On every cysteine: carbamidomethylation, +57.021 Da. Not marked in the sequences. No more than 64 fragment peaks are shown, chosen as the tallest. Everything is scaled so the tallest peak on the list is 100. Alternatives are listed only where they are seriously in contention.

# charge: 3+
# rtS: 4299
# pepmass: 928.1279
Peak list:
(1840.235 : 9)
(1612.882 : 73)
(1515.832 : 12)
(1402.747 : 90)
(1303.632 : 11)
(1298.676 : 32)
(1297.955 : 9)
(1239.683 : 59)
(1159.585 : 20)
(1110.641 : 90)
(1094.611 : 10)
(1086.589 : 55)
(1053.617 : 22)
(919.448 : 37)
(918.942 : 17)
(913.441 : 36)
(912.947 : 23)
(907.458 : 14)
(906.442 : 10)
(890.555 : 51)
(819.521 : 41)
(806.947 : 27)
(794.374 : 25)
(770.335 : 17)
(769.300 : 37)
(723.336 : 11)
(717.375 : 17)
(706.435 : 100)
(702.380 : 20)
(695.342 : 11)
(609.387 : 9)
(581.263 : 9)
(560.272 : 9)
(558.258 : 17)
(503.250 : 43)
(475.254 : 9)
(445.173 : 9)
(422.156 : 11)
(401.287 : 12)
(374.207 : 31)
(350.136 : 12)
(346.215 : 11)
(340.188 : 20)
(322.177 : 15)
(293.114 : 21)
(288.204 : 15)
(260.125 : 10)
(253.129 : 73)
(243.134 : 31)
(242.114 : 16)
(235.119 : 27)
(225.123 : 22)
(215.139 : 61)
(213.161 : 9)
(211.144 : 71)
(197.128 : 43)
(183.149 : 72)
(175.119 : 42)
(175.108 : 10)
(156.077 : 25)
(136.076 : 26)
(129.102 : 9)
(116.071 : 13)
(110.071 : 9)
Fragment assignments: 175.12 = y1 +R | 288.20 = y2 +L | 401.29 = y3 +I | 609.39 = y5 +HA | 706.44 = y6 +P | 819.52 = y7 +L | 890.56 = y8 +A | 1053.62 = y9 +Y | 1110.64 = y10 +G | 1239.68 = y11 +E | 1402.75 = y12 +Y | 1515.83 = y13 +I | 1612.88 = y14 +P | 806.95 = y14++ | 350.14 = int YEG | 374.21 = int PIY | 503.25 = int PIYE | 560.27 = int PIYEG | 723.34 = int PIYEGY | 110.07 = H immonium | 136.08 = Y immonium
Top candidate: (+42.01)-M(+15.99)DSGDGVTHIVPIYEGYALPHAILR
Confidence: highly likely, 90%
Precursor error: -6.4 ppm
Share of listed intensity explained: 43%
Bonds covered: 13 of 24
Neutral mass: 2781.362 Da

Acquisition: In terms of species, the sample is from Homo sapiens. Sample details: clinical group: histologically normal; time: adult; material: testis; extract: SDS-PAGE gel protein fractionation; method: gel fractionation, LTQ Orbitrap Elite; fraction: 15. Fragmentation technique: HCD.